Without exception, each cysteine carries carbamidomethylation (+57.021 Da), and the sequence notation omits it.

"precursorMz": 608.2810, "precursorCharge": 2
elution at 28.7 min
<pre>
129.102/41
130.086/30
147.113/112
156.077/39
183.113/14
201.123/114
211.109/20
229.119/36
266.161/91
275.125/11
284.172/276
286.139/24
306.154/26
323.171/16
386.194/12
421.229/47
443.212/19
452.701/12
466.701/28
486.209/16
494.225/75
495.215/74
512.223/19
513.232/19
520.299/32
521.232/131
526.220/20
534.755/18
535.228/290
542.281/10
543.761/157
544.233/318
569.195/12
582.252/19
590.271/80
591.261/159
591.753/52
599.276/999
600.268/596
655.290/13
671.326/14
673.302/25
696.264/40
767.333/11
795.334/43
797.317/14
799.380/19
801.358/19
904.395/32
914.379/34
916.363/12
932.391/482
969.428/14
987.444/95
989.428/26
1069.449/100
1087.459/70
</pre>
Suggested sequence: EVGMQEVHHK and a sodium ion in place of a proton (+21.982 Da), position not fixed by the fragments (90%)
Species: Schizosaccharomyces pombe
Assignments: 599.276 is prec-H2O(2+); 932.391 is b8; 535.228 is b9(2+); 284.172 is y2; 543.761 is y9(2+); 201.123 is a2; 147.113 is y1; 1069.449 is b9; 987.444 is y8; 266.161 is y2-H2O; 494.225 is y8(2+); 421.229 is y3; 795.334 is b7; 129.102 is y1-H2O; 696.264 is b6; 229.119 is b2; 914.379 is b8-H2O; 904.395 is a8; 520.299 is y4; 130.086 is y1-NH3; 466.701 is b8(2+); 286.139 is b3; 526.220 is b9-H2O(2+); 211.109 is b2-H2O; 799.380 is y6; 534.755 is y9-H2O(2+); 671.326 is y5; 969.428 is y8-H2O; 767.333 is a7; 275.125 is HH internal

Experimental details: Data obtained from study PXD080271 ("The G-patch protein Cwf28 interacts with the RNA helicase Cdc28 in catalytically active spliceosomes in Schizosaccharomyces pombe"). Sampled organism(s): Schizosaccharomyces pombe. The sample: strain: h- cwf28-TAP::KanMX4; genotype: Cwf28 C-terminally TAP-tagged; material: tandem affinity purification eluate from cells; treatment: bait: Cwf28-TAP; medium: YE + 5S, 32 °C; extract: tandem affinity purification, tryptic digest. Digested with trypsin. Instrument: LTQ Orbitrap Elite; fragmentation: HCD.